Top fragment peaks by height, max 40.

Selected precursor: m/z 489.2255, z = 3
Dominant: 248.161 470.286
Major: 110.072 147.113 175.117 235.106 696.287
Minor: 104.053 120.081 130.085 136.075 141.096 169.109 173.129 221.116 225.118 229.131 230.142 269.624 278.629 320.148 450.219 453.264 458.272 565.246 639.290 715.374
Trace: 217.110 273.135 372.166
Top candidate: PAYHSTLMDSDTK
Estimated probability: 0.99
Precursor error: -0.6 ppm; Intensity explained: 53%; Backbone bonds with an ion: 6 of 12; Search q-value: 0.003; Protein: Actin-related protein 2/3 complex subunit 3 (ARPC3, A0A8V1A3U0); Observed mass: 1464.655 Da; Residues whose order the peaks leave open: P1-S5, T6-L7, S10-D11
Fragment assignments: 147.113 -> y1, 248.161 -> y2, 450.219 -> y4, 565.246 -> y5, 696.287 -> y6, 278.629 -> b5²⁺, 130.085 -> y1-NH3, 269.624 -> b5-H2O²⁺, 639.290 -> b6-H2O, 320.148 -> b6-H2O²⁺, 235.106 -> AY internal, 372.166 -> AYH internal, 104.053 -> immonium M, 110.072 -> immonium H, 136.075 -> immonium Y

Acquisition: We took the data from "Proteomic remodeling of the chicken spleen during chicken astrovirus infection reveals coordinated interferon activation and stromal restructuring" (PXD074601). Organism: Gallus gallus. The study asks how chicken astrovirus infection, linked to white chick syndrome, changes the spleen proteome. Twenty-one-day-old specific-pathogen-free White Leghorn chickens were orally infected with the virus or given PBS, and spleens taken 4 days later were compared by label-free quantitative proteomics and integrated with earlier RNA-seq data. Digested with trypsin. The instrument was Q Exactive.